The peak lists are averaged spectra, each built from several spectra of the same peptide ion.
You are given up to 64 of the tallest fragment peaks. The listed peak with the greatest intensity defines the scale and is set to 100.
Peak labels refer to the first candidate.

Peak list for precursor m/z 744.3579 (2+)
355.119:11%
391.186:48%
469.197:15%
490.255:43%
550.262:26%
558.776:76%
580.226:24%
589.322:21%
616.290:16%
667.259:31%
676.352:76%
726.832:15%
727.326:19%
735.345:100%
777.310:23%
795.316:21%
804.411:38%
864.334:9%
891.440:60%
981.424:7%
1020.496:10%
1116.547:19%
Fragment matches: y3 = 391.186 | y4 = 490.255 | y5 = 589.322 | y6 = 676.352 | y7 = 804.411 | y8 = 891.440 | y10 = 1116.547 | y10++ = 558.776 | y11++ = 616.290 | b4 = 469.197 | y10-NH3++ = 550.262 | b3-NH3 = 355.119 | b5-NH3 = 580.226 | b6-NH3 = 667.259 | b7-NH3 = 795.316 | prec-H2O++ = 735.345
Best candidate: QQDPQSQSVVESR
Reliability: 0.99
Modified residues: none
Formula: C59H98N20O25
Intensity explained: 88%
Bond coverage: 9 of 12

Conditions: Organism of origin: Zea mays. Method used for fragmentation: CID.